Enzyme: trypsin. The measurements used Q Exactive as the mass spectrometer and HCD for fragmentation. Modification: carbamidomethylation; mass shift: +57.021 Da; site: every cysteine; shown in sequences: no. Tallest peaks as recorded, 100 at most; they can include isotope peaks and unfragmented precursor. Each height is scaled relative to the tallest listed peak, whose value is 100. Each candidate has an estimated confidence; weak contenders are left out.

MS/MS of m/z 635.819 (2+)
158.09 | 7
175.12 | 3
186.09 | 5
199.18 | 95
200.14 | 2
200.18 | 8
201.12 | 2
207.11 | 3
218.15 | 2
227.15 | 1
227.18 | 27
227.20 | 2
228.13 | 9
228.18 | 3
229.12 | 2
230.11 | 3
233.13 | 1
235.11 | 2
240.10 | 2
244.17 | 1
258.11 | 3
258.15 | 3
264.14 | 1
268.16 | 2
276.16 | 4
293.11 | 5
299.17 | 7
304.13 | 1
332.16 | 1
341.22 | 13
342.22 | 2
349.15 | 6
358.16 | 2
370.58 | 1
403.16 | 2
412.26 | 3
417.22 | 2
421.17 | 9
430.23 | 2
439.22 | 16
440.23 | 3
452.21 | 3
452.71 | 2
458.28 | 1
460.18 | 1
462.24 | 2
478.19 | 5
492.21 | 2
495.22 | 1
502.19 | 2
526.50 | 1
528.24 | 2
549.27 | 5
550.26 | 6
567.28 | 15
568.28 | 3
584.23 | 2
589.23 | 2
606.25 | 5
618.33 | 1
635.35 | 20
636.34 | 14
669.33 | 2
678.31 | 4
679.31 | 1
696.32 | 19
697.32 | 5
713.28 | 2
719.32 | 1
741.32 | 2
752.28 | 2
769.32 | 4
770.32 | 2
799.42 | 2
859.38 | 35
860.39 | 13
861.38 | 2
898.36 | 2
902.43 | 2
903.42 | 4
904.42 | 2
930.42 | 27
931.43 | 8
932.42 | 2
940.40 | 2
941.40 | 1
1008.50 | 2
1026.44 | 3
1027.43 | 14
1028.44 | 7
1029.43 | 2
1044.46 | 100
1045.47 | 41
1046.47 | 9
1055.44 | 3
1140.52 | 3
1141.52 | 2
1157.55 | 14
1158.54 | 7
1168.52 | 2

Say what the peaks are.
mz,ion
276.16,y2 +EK
439.22,y3 +Y
567.28,y4 +Q
696.32,y5 +E
859.38,y6 +Y
930.42,y7 +A
1044.46,y8 +N
1157.55,y9 +I
227.18,b2 +II
341.22,b3 +N
412.26,b4 +A
258.15,y2-H2O
549.27,y4-H2O
550.26,y4-NH3
678.31,y5-H2O
1027.43,y8-NH3
1140.52,y9-NH3
199.18,a2
158.09,int. NA-CO
186.09,int. NA
200.14,int. IN-CO
207.11,int. AY-CO
228.13,int. IN
230.11,int. EQ-CO
235.11,int. AY
240.10,int. EQ-H2O
258.11,int. EQ
293.11,int. YE
299.17,int. INA
349.15,int. NAY
403.16,int. YEQ-H2O
421.17,int. YEQ
462.24,int. INAY
478.19,int. NAYE
492.21,int. AYEQ
584.23,int. YEQY
200.18,a2 13C
228.18,b2 13C
342.22,b3 13C
440.23,y3 13C
568.28,y4 13C
679.31,y5-H2O 13C
697.32,y5 13C
860.39,y6 13C
861.38,y6 13C2
931.43,y7 13C
1028.44,y8-NH3 13C
1045.47,y8 13C
1046.47,y8 13C2
1141.52,y9-NH3 13C
1158.54,y9 13C

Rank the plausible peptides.
1) IINAYEQYEK	99%

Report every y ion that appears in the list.
y2, y3, y4, y5, y6, y7, y8 and y9.

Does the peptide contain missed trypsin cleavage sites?
It has none.

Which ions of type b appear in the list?
b2, b3 and b4.